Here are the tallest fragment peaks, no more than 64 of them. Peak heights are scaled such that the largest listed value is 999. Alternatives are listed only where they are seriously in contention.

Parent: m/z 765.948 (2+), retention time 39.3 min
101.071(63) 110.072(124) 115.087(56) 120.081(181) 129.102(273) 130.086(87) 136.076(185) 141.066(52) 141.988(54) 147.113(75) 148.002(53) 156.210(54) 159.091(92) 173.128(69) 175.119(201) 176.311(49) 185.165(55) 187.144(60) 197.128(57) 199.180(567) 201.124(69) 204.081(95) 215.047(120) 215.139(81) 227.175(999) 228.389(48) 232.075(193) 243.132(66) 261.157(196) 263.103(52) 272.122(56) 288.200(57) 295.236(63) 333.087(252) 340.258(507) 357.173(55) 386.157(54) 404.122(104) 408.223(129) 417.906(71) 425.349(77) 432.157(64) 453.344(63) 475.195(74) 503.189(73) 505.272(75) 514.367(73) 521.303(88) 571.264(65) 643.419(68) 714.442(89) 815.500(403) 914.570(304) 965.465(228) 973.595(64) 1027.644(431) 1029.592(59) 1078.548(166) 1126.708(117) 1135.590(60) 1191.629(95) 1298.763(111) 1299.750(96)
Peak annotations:
- imm Q, 101.07
- imm F, 120.08
- y1-H2O, 129.10
- y1-NH3, 130.09
- y1, 147.11
- a2, 199.18
- b2, 227.18
- y2, 261.16
- b3, 340.26
- y3, 408.22
- a4, 425.35
- b4, 453.34
- y4, 521.30
- y8, 965.47
- y9, 1078.55
- y10, 1191.63
Rank 1: LLLLISDNQLFNK
Estimated confidence: 0.99
Elemental formula: C71H119N17O20
Explained intensity: 44%
Bonds covered: 8 of 12
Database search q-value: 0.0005
Protein: SEC7 domain-containing protein (H312_02263, A0A059F040)
Taxon: Anncaliia algerae

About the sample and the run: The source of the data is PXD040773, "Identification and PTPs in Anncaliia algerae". Organism(s): Anncaliia algerae. Sample conditions: material: purified polar tubes from germinated spores; extract: sequential extract: 2.5% SDS, then 2.5% SDS with 100 mM DTT. Enzyme used for proteolysis: trypsin. Instrument: Q Exactive HF (fragmentation by HCD).